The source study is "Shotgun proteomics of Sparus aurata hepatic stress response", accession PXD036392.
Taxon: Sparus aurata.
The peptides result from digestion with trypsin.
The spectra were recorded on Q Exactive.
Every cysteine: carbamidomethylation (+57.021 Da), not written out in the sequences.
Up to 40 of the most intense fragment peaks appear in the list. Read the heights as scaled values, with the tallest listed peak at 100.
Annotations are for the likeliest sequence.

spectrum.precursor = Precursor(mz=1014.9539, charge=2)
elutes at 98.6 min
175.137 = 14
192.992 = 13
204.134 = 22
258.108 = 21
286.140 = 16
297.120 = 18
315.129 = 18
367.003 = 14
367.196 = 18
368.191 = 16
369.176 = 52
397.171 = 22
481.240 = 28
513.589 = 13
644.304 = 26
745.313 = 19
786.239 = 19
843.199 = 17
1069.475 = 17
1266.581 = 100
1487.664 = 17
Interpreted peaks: {"204.13": "y2", "367.20": "y3", "481.24": "y4", "644.30": "y5", "1266.58": "y10", "258.11": "b2", "315.13": "b3", "297.12": "b3-H2O", "397.17": "b4-NH3", "745.31": "b7-H2O", "286.14": "int EGV"}
Best hit: QEGVEGYPTFNYYNYGK (confidence 0.90)
Calculated mass: 2027.8901 Da | Matched intensity: 62% | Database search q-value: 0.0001 | From protein: Protein disulfide-isomerase A5 (PDIA5, A0A671XHK1) | Position in protein: 501-517 | Organism: Sparus aurata | Neutral mass: 2027.893 Da